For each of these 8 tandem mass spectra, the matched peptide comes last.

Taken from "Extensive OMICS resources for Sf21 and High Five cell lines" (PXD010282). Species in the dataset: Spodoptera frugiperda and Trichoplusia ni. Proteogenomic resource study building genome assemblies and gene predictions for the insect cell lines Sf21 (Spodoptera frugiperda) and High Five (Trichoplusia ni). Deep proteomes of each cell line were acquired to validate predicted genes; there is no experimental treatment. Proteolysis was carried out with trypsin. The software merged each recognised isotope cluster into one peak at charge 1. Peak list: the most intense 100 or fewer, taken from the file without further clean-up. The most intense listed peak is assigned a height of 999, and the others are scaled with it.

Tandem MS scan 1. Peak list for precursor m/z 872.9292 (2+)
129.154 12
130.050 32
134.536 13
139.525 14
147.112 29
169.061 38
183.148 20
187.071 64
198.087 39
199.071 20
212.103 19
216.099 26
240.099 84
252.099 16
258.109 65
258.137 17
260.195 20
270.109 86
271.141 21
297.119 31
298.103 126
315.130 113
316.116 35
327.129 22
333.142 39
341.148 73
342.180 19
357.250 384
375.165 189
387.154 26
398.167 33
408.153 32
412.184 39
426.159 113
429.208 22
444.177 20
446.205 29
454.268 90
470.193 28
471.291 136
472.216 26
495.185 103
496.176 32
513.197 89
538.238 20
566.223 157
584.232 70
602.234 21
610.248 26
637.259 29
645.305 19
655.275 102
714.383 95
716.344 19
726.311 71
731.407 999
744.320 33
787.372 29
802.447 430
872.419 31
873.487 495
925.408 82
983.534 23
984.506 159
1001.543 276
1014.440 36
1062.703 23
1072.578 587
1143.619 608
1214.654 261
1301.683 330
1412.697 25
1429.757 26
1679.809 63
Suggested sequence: EGEQSAAAQAAPYNPLK, probability 0.99
Protein match: Nuclear cap-binding protein subunit 1 (LOC113503615, A0A7E5WMW3)
Observed mass: 1743.844 Da
Order not fixed by the main ion series: E1-G2, Q9-A10, P12-Y13
Matched peaks:
147.112 y(1)
169.061 b(2)-H2O
187.071 b(2)
198.087 int(QS-H2O)
212.103 int(NP)
216.099 int(QS)
240.099 int(EQ-H2O)
258.109 int(EQ)
260.195 y(2)
271.141 int(AAQ)
297.119 int(GEQ-H2O)
298.103 b(3)-H2O
315.130 int(GEQ)
316.116 b(3)
357.250 y(3)
375.165 int(PYN)
426.159 b(4)-H2O
444.177 b(4)
446.205 int(APYN)
454.268 y(4)-NH3
471.291 y(4)
472.216 int(PYNP)
513.197 b(5)-H2O
584.232 b(6)-H2O
602.234 b(6)
655.275 b(7)-H2O
714.383 y(6)-NH3
726.311 b(8)-H2O
731.407 y(6)
744.320 b(8)
802.447 y(7)
925.408 b(10)-H2O
984.506 y(9)-NH3
1001.543 y(9)
1014.440 b(11)
1072.578 y(10)
1143.619 y(11)
1214.654 y(12)
1301.683 y(13)
1412.697 y(14)-NH3
1429.757 y(14)

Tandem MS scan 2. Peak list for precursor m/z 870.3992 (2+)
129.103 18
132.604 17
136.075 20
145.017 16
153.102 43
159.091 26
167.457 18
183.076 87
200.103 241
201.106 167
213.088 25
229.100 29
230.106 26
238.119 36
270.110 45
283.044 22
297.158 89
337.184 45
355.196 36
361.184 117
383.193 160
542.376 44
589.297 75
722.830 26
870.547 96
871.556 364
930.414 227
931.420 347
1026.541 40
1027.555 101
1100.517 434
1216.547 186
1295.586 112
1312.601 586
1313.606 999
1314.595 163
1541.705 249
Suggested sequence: AQPMPDGLPEDIDEGR, probability 0.90
Observed mass: 1738.784 Da
Order not fixed by the main ion series: A1-Q2, P5-D6, G7-L8, P9-D11, I12-D13, E14-R16
Matched peaks:
183.076 b(2)-NH3
200.103 b(2)
201.106 int(PM-CO)
213.088 int(PD)
229.100 int(PM)
270.110 int(PDG)
297.158 b(3)
361.184 y(3)
383.193 int(PDGL)
589.297 y(5)
930.414 y(8)
1100.517 y(10)
1295.586 y(12)-NH3
1312.601 y(12)

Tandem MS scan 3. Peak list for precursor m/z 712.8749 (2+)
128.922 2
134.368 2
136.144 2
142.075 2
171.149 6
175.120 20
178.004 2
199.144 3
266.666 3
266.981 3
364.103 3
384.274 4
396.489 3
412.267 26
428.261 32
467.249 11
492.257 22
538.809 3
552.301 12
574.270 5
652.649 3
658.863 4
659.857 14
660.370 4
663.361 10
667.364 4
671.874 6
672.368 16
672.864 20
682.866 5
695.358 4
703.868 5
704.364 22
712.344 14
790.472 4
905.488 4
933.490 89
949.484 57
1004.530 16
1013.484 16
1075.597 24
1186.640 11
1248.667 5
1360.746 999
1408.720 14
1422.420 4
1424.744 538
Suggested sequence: VVGRPTAHDAVM[Oxidation]R, probability 0.90
Protein match: Protein transport protein Sec24C isoform X1 (LOC113498362, A0A7E5W0N1)
Observed mass: 1423.735 Da
Order not fixed by the main ion series: G3-R4, P5-D9
Matched peaks:
171.149 a(2)
175.120 y(1)
199.144 b(2)
384.274 a(4)
412.267 b(4)
428.261 y(4)-CH4SO
467.249 b(9)++
492.257 y(4)
552.301 b(11)++
703.868 parent-H2O++
704.364 parent-NH3++
933.490 b(9)
949.484 y(9)-CH4SO
1004.530 b(10)
1013.484 y(9)
1186.640 b(12)-CH4SO
1424.744 parent

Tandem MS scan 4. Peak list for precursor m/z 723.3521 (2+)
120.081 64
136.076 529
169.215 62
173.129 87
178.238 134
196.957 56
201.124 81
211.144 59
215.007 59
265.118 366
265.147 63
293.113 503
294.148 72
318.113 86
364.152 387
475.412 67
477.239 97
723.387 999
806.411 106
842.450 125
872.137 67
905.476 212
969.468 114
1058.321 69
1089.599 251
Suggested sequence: YEALVNYIDAM[Oxidation]K, probability 0.90
Protein match: Pyrimidodiazepine synthase-like (LOC113501099, A0A7E5WB72)
Observed mass: 1444.690 Da
Order not fixed by the main ion series: Y1-E2, V5-A10, M11-K12
Matched peaks:
136.076 imm. Y
265.118 a(2)
293.113 b(2)
294.148 y(2)
364.152 b(3)
477.239 b(4)
905.476 y(8)-CH4SO
969.468 y(8)
1089.599 y(10)-CH4SO

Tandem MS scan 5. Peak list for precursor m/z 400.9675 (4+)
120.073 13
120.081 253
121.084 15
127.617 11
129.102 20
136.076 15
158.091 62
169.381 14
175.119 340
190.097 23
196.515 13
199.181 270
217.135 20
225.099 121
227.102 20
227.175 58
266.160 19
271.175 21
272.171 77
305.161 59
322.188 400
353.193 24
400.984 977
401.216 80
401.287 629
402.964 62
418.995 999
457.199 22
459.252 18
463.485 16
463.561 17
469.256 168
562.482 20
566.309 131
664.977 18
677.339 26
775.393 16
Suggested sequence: LISHKPETEPFFR, probability 0.90
Protein match: Ubiquitin carboxyl-terminal hydrolase 7 (LOC113492018, A0A7E5V9X9)
Observed mass: 1599.841 Da
Order not fixed by the main ion series: S3-E9
Matched peaks:
120.081 imm. F
121.084 imm. F M+1
158.091 y(1)-NH3
175.119 y(1)
199.181 a(2)
225.099 int(SH)
227.102 int(PE)
227.175 b(2)
266.160 int(HK)
305.161 y(2)-NH3
322.188 y(2)
353.193 int(SHK)
469.256 y(3)
566.309 y(4)
677.339 y(5)-H2O

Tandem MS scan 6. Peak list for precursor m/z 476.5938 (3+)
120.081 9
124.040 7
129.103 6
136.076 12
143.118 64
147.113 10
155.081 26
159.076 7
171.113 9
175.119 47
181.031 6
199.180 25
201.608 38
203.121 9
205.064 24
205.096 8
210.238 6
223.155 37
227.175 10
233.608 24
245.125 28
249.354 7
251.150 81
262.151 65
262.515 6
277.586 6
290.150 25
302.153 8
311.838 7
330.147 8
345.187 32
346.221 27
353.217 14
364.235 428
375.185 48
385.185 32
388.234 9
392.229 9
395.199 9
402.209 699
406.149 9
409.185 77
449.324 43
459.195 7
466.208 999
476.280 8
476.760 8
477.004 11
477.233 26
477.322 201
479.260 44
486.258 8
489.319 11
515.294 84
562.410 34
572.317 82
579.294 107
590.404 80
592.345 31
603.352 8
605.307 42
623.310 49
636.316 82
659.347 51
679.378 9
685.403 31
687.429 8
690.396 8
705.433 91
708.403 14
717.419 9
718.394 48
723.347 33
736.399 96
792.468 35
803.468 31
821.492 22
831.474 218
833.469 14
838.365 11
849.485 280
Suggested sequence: LLHIIDSGIGM[Oxidation]SR, probability 0.99
Protein match: Endoplasmin (LOC113506484, A0A7E5WWA9)
Observed mass: 1426.760 Da
Order not fixed by the main ion series: none
Matched peaks:
143.118 int(GI-CO)
171.113 int(GI)
175.119 y(1)
199.180 a(2)
201.608 y(4)-CH4SO++
205.064 int(GM[Oxidation])
205.096 y(3)++
223.155 int(LH-CO)
227.175 b(2)
233.608 y(4)++
245.125 y(2)-NH3
251.150 int(LH)
262.151 y(2)
290.150 y(5)++
345.187 y(3)-CH4SO
346.221 b(3)-H2O
353.217 b(6)++
364.235 b(3)
402.209 y(4)-CH4SO
409.185 y(3)
466.208 y(4)
477.322 int(LHII)
479.260 int(HIID)
515.294 y(5)-CH4SO
562.410 a(5)
572.317 y(6)-CH4SO
579.294 y(5)
590.404 b(5)
636.316 y(6)
659.347 y(7)-CH4SO
705.433 b(6)
723.347 y(7)
792.468 b(7)
821.492 a(8)
831.474 b(8)-H2O
849.485 b(8)

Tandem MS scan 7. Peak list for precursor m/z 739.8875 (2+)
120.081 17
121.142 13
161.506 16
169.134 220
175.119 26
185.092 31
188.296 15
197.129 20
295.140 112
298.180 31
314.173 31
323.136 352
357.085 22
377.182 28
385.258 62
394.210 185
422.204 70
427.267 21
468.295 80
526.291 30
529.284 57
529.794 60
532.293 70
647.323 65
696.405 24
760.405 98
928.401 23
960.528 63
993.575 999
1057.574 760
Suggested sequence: [Gln->pyro-Glu]-QNPVPSLLDM[Oxidation]PIR, probability 0.99
Observed mass: 1477.760 Da
Order not fixed by the main ion series: Q1-P3, S6-L7, P11-I12
Matched peaks:
169.134 int(PV-CO)
175.119 y(1)
185.092 int(PS)
197.129 int(PV)
295.140 a(3)
323.136 b(3)
385.258 y(3)
394.210 a(4)
422.204 b(4)
468.295 y(4)-CH4SO
526.291 int(PSLLD)
529.284 y(9)++
532.293 y(4)
647.323 y(5)
696.405 y(6)-CH4SO
760.405 y(6)
960.528 y(8)
993.575 y(9)-CH4SO
1057.574 y(9)

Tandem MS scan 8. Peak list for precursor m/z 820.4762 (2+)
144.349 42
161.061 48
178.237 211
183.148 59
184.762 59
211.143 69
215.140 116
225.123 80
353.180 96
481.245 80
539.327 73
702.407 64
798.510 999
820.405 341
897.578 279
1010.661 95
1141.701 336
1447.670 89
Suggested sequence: ELGAQMLVPLTNLLK, probability 0.90
Protein match: Armadillo repeat-containing protein 6 homolog isoform X1 (LOC113499232, A0A7E5W454)
Observed mass: 1638.938 Da
Order not fixed by the main ion series: E1-Q5, P9-K15
Matched peaks:
183.148 int(PL-CO)
211.143 int(PL)
215.140 a(2)
225.123 b(2)-H2O
353.180 b(4)-H2O
481.245 b(5)-H2O
798.510 y(7)
897.578 y(8)
1010.661 y(9)
1141.701 y(10)